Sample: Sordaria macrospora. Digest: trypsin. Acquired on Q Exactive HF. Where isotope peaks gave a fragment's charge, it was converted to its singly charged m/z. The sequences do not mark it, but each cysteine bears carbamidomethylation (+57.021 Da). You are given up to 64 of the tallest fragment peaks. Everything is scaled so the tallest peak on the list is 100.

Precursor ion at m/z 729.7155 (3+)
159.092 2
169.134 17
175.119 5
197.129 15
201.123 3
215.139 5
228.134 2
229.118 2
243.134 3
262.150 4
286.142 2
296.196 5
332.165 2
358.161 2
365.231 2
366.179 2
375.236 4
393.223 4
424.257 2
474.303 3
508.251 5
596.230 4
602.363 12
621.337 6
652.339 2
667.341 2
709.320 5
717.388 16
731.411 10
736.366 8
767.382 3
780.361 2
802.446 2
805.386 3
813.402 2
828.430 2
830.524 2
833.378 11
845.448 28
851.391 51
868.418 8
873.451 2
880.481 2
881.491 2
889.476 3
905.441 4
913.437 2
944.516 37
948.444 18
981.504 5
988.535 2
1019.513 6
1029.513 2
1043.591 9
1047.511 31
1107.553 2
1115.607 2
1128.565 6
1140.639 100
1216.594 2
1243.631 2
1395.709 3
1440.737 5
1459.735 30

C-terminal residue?
Arginine (R).

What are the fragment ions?
* 169.134 = internal PV-CO
* 175.119 = y1
* 197.129 = internal PV
* 201.123 = internal IS
* 228.134 = internal VQ
* 229.118 = internal DL
* 262.150 = y2
* 296.196 = internal VPV
* 365.231 = a4
* 366.179 = internal LHD
* 375.236 = y3
* 393.223 = b4
* 424.257 = internal PVVQ
* 474.303 = y4
* 508.251 = b5
* 602.363 = y5
* 621.337 = b6
* 667.341 = internal PVVQDQ
* 717.388 = y6
* 736.366 = b7
* 828.430 = y7-NH3
* 833.378 = b8-H2O
* 845.448 = y7
* 851.391 = b8
* 944.516 = y8
* 948.444 = b9
* 1019.513 = a10
* 1043.591 = y9
* 1047.511 = b10
* 1140.639 = y10
* 1243.631 = b12

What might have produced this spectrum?
AALHDLDDPVPVVQDQVISR (secure, 99%)

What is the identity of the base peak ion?
m/z 1140.639 is assigned as y10, that is, the last 10 residues (PVVQDQVISR), charge 1+.

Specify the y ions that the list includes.
y1, y2, y3, y4, y5, y6, y7, y8, y9 and y10.

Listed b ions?
b4, b5, b6, b7, b8, b9, b10 and b12.

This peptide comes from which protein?
Protein transport protein SEC24 (SMACR_03493, A0A8S8ZGI0), residues 248 to 267.